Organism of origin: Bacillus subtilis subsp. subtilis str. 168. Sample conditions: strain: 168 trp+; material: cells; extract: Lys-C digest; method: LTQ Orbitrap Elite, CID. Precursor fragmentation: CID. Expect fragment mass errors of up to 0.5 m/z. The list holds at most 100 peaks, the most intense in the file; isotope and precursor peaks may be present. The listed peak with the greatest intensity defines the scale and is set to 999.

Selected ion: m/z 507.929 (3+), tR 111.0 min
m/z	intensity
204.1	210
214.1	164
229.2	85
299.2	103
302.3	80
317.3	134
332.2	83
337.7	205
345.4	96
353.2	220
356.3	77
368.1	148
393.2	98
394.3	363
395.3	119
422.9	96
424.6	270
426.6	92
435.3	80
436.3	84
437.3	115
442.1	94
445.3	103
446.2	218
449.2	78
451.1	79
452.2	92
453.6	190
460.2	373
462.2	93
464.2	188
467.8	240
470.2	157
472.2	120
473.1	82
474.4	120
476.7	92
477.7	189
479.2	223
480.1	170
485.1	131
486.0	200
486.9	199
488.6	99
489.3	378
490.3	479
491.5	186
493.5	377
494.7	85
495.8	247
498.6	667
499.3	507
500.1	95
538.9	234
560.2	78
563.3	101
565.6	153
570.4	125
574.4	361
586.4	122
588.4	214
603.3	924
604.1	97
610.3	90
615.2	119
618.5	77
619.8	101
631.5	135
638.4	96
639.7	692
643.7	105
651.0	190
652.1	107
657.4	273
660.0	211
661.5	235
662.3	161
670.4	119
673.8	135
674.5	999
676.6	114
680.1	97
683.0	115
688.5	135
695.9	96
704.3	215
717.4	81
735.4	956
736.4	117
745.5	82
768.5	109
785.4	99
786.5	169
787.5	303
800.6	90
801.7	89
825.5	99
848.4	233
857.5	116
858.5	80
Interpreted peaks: 204.1 y2, 317.3 y3, 394.3 y7²⁺, 446.2 b5, 460.2 b10²⁺, 489.3 y14³⁺ or a6, 499.3 b6-H2O, 500.1 b6-H2O M+1, 538.9 y10²⁺, 574.4 y11²⁺, 586.4 y5-NH3, 588.4 b7, 603.3 y5, 639.7 y12²⁺, 657.4 y6-NH3, 660.0 b13²⁺, 674.5 y6, 688.5 b14²⁺, 735.4 b8, 736.4 b8 M+1, 787.5 y7, 848.4 b9
What it could be:
* GGEMAAAFIADK[Carbamyl]LGK - strong
Formula: C66H108N18O21S
Matched intensity: 42%
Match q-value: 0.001
Protein match: Ribose import binding protein RbsB (rbsB, P36949)
Location: 144-158
Organism: Bacillus subtilis
Residues whose order the peaks leave open: G1-E3, D11-K12